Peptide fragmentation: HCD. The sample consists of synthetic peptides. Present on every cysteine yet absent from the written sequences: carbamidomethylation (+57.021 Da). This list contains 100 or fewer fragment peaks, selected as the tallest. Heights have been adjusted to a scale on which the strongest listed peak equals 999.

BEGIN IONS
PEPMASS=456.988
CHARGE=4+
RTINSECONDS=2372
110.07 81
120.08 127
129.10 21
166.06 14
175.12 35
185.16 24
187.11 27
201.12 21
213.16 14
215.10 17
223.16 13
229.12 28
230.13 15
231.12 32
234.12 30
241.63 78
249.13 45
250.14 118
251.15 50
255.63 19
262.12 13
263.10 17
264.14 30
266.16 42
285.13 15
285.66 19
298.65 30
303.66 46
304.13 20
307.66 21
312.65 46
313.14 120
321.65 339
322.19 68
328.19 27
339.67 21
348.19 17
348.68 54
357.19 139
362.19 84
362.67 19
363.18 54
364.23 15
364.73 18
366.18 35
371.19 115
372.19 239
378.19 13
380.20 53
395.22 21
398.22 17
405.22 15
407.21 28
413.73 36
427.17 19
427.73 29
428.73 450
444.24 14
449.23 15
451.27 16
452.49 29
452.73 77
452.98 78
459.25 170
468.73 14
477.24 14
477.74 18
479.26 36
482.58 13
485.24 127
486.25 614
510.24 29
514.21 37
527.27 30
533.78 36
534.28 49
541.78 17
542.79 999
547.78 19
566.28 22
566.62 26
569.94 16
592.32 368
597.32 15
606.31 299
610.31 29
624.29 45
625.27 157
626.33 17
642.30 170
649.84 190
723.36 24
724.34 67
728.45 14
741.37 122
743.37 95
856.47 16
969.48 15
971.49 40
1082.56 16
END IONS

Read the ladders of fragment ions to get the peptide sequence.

The precursor sits at m/z 456.988 with charge 4+, so the neutral mass is 1823.923 Da.

y series, C-terminal residue first, counted from water plus a proton (19.018):
y1 175.12: +156.10 = R
y2 322.19: +147.07 = F
y3 459.25: +137.06 = H
y4 606.31: +147.06 = F
y5 743.37: +137.06 = H
y7 971.49: +228.12 = a gap that fits D + L/I, or E + V (order open)
Subtract the last y ion from the whole peptide (MH+): 853.44 = an unassigned stretch

Start at 1.007 (a proton) and follow the b series from the N-terminus:
b2 266.16: +265.15 = a gap that fits H + K (order open)
b3 380.20: +114.04 = N
b4 527.27: +147.07 = F
b5 642.30: +115.03 = D
b6 741.37: +99.07 = V
b8 969.48: +228.11 = a gap that fits D + L/I, or E + V, or M + P (order open)
b9 1082.56: +113.08 = L/I

The complement of y 971.49 lies 113.08 from b 741.37: L/I
The complement of y 971.49 lies 115.03 from b 969.48: D

The steps fix (265.15 Da)NFDVLDLHFHFR, where a mass stands for residues that they leave open. Each L may be isoleucine.

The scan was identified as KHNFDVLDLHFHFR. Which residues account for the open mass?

265.15 = KH (calculated 265.154)
Its calculated mass is 1823.922 Da, and the precursor gives 1823.923.

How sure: 0.99
Marked peaks:
- 542.79: y8(2+)
- 486.25: y7(2+)
- 428.73: y6(2+)
- 592.32: y9(2+)
- 321.65: b5(2+)
- 606.31: y4
- 372.19: y5(2+)
- 649.84: y10(2+)
- 459.25: y3
- 642.30: b5
- 625.27: b5-NH3
- 120.08: imm(F)
- 485.24: b8(2+)
- 741.37: b6
- 313.14: b5-NH3(2+)
- 371.19: b6(2+)
- 743.37: y5
- 362.19: y8(3+)
- 110.07: imm(H)
- 452.98: precursor-NH3(4+) iso1
- 452.73: precursor-NH3(4+)
- 322.19: y2
- 724.34: b6-NH3
- 363.18: b3-NH3
- 380.20: b3
- 251.15: internal LH
- 303.66: y4(2+)
- 312.65: b5-H2O(2+)
- 249.13: b2-NH3
- 624.29: b5-H2O
- 266.16: b2
- 971.49: y7
- 514.21: internal HNFD
- 533.78: y8-H2O(2+)
- 479.26: internal LDLH
- 366.18: internal DLH
- 175.12: y1
- 234.12: internal NF-CO
- 527.27: b4
- 264.14: b4(2+)
- 610.31: b10(2+)
- 427.73: b7(2+)
- 510.24: b4-NH3
- 452.49: precursor-H2O(4+)
- 229.12: internal LD
- 407.21: b10(3+)
- 187.11: internal DV-CO
- 328.19: internal DVL
- 566.62: y13(3+) iso1
- 723.36: y11(2+)
- 185.16: internal VL-CO
- 566.28: y13(3+)
- 201.12: internal LD-CO
- 395.22: y9(3+)
- 255.63: b4-NH3(2+)
- 362.67: b6-NH3(2+)
- 477.74: y7-NH3(2+)
- 541.78: b9(2+)
- 398.22: internal LHF
- 263.10: internal FD
- 215.10: internal DV
- 1082.56: b9
- 230.13: y3(2+)
- 969.48: b8
- 285.13: internal HF
- 213.16: internal VL
- 477.24: y7-H2O(2+)
- 262.12: internal NF
- 223.16: internal LH-CO
- 482.58: y11(3+)